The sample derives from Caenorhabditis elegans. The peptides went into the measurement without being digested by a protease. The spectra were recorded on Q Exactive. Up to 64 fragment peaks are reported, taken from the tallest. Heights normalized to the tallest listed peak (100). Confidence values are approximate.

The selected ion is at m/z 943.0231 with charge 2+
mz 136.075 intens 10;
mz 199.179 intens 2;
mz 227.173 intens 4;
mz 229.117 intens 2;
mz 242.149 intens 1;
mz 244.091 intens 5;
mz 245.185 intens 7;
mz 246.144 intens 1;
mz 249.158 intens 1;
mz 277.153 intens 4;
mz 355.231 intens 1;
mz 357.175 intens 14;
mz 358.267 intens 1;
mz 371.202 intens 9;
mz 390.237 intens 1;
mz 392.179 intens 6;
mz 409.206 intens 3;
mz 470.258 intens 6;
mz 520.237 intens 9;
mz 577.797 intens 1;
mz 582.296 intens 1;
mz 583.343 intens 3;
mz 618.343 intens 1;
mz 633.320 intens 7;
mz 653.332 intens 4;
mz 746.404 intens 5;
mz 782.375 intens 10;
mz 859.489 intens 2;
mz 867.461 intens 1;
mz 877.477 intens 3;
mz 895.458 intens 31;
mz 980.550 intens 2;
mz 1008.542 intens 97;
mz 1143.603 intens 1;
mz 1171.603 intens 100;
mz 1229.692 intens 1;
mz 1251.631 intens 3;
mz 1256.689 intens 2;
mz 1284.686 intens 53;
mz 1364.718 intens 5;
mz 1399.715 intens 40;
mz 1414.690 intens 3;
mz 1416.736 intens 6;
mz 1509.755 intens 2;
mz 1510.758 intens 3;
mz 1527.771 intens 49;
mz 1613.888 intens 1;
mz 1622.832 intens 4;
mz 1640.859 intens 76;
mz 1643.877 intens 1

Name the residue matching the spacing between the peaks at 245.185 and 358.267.
A gap of 113.082 fits leucine or isoleucine (L/I), residue mass 113.084.

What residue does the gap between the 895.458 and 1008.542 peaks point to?
That is a gap of 113.084, so it matches leucine or isoleucine (L/I) (residue mass 113.084).

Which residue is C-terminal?
Leucine or isoleucine [L/I].

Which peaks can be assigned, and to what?
245.185,y2
358.267,y3
371.202,b3
582.296,b5
653.332,b6
782.375,b7
895.458,b8
1008.542,b9
1171.603,b10
1284.686,b11
1399.715,b12
1527.771,b13
1640.859,b14
877.477,b15 2+
227.173,y2-H2O
583.343,y5-H2O
859.489,y7-H2O
577.797,b10-NH3 2+
1509.755,b13-H2O
1510.758,b13-NH3
1622.832,b14-H2O
867.461,a8
980.550,a9
1143.603,a10
1256.689,a11
229.117,internal LD
242.149,internal QL
244.091,internal DQ
249.158,internal LY-CO
277.153,internal LY
355.231,internal QLL
357.175,internal LDQ
390.237,internal LLY
392.179,internal YLD
470.258,internal LDQL
520.237,internal YLDQ
136.075,Y immonium

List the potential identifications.
* RVDPNAELLYLDQLLI: 0.99

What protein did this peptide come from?
FMRF-Like Peptide (flp-10, G5EF22), residues 52 to 67.

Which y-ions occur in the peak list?
y2 and y3.